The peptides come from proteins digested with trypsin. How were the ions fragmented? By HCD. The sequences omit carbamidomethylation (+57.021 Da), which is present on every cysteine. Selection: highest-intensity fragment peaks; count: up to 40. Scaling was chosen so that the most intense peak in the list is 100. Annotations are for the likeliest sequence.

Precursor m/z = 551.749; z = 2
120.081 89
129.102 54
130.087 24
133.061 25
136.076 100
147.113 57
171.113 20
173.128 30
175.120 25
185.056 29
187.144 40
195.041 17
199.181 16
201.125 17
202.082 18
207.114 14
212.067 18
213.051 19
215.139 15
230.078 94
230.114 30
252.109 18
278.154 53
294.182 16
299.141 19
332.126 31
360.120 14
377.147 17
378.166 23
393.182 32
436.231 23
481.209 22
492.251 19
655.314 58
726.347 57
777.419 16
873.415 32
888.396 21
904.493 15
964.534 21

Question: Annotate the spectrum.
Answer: y1 +K (147.113), y2 +M (278.154), y3 +D (393.182), y4 +V (492.251), y5 +Y (655.314), y6 +A (726.347), y7 +F (873.415), b2 +DN (230.078), b3 +F (377.147), y1-18 (129.102), y1-17 (130.087), b2-18 (212.067), b2-17 (213.051), b3-17 (360.120), a2 (202.082), int. YVD (378.166), immonium F (120.081), immonium Y (136.076)

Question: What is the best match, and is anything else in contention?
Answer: DNFAYVDMK
Confidence in the match: almost certain, 99%

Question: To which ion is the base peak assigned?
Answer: The annotation at m/z 136.076 is immonium Y, which stands for the immonium ion of tyrosine.

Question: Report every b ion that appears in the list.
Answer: b2 and b3.

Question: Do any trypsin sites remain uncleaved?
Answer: Missed cleavages: none.